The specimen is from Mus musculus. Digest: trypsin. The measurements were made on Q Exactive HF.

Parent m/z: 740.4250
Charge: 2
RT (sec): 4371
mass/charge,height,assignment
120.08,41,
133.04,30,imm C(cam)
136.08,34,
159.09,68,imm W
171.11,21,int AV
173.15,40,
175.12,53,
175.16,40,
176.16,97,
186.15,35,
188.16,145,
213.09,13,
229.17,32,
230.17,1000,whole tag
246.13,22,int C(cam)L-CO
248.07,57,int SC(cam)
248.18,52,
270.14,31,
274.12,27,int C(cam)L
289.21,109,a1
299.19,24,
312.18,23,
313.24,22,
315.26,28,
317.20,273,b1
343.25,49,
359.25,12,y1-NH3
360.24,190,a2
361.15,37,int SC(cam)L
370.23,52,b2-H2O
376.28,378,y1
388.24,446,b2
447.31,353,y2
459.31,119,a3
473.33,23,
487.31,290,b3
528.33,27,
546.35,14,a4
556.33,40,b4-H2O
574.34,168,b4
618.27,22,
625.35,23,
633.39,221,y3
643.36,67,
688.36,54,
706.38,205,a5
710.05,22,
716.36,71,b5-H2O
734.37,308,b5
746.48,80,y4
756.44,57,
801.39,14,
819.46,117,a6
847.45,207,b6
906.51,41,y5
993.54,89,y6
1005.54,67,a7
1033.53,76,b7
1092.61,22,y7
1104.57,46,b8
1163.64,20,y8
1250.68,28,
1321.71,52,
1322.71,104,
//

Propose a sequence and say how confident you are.
* (tmt)-SAVSC(cam)LWAK(tmt) [very strong]

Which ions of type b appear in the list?
b1, b2, b3, b4, b5, b6, b7 and b8.

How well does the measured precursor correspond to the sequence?
Taking 740.4233 as the calculated m/z, the error equals +2.2 ppm.

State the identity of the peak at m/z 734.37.
Assignment for m/z 734.37: b5, i.e. the first 5 residues (SAVSC), charge 1+.

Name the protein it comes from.
Hemoglobin subunit beta-2 (Hbb-b2, P02089), residues 10 to 18 (not unique: other genes encoding it, 1).